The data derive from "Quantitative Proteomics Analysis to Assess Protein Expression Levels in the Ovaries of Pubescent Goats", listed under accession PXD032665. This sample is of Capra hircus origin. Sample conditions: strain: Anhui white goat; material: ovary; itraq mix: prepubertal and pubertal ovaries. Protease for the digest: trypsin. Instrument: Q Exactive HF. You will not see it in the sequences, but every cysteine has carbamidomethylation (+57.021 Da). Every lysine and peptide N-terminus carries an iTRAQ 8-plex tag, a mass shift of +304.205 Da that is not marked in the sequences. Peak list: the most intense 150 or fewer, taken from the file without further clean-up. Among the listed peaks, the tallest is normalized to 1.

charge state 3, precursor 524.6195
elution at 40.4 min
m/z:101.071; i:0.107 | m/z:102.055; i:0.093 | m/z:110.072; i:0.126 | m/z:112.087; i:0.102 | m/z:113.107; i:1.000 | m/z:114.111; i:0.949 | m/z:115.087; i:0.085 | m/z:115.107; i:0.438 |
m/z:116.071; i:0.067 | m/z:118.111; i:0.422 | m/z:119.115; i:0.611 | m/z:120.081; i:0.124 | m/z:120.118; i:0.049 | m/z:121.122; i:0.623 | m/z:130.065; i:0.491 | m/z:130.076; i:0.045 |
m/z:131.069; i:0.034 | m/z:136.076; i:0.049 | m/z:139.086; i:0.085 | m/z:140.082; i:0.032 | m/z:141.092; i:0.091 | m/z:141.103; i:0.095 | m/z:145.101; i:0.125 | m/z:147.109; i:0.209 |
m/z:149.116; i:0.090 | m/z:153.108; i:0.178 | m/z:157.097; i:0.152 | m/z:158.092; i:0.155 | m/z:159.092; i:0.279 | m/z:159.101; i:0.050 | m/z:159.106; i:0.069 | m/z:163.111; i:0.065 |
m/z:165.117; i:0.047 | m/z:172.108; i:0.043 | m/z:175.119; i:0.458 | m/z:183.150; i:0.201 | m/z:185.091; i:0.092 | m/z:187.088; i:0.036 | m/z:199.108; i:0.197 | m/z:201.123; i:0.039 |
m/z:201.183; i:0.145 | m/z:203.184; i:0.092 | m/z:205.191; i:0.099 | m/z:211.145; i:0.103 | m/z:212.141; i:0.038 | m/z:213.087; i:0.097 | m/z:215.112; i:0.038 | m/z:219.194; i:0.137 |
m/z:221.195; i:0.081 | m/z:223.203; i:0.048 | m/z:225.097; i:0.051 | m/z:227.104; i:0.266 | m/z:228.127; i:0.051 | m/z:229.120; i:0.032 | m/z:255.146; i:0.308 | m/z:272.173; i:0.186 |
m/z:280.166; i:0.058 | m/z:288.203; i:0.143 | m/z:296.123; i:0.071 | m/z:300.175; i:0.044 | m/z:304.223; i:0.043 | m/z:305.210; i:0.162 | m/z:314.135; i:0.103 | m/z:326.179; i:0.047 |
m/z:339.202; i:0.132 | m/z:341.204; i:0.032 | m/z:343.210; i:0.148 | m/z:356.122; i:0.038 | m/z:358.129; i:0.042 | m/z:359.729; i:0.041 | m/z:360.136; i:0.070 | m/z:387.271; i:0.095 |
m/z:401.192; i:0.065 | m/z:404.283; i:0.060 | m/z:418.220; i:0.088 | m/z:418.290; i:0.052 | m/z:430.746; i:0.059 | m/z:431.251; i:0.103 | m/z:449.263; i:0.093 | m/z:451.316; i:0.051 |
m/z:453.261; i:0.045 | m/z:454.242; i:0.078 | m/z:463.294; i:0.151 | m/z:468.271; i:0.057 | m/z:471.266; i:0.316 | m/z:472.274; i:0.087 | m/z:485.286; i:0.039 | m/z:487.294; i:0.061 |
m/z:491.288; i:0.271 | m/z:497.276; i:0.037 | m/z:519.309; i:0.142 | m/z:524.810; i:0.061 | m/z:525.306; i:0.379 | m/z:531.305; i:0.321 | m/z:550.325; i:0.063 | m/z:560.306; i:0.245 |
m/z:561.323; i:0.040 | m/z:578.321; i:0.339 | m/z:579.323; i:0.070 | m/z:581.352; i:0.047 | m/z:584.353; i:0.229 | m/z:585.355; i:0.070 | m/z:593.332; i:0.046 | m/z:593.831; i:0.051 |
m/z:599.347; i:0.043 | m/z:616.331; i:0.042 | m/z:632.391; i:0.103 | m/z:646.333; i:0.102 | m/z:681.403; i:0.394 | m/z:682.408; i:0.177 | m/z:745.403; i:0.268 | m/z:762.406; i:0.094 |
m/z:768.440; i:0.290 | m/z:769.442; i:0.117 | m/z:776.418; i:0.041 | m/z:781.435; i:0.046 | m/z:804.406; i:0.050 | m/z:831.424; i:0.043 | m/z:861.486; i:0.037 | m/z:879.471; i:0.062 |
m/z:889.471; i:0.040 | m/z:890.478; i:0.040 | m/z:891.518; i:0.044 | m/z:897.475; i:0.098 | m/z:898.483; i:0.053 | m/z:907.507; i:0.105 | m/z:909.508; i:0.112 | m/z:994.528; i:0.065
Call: WSPESPLQAPR
Reliability: very strong
Calculated monoisotopic mass: 1570.8410 Da
Error: -2.8 ppm
Bond coverage: 10 of 10
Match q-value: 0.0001
From protein: procollagen galactosyltransferase (COLGALT1, A0A452FBZ1)
Position in protein: 44-54
Labelled peaks: immonium Q at 101.071; immonium E at 102.055; immonium R-NH3 at 112.087; reporter ion at 113.107; reporter ion at 114.111; reporter ion at 115.107; reporter ion at 118.111; reporter ion at 119.115; reporter ion at 120.118; reporter ion at 121.122; y1-NH3 at 158.092; immonium W at 159.092; y3^2 at 172.108; y1 at 175.119; y2-NH3 at 255.146; y2 at 272.173; internal-SPE-H2O at 296.123; tag ion at 305.210; internal-SPE at 314.135; y3-NH3 at 326.179; internal-PLQ at 339.202; y6^2 at 341.204; y3 at 343.210; y4-NH3 at 454.242; a1 at 463.294; y4 at 471.266; y4 iso1 at 472.274; b1 at 491.288; a2 at 550.325; b2-H2O at 560.306; b2 at 578.321; b2 iso1 at 579.323; y5 at 584.353; y5 iso1 at 585.355; y6 at 681.403; y6 iso1 at 682.408; y7 at 768.440; y7 iso1 at 769.442; a4 at 776.418; b4 at 804.406; y8-H2O at 879.471; y8 at 897.475; y8 iso1 at 898.483; y9 at 994.528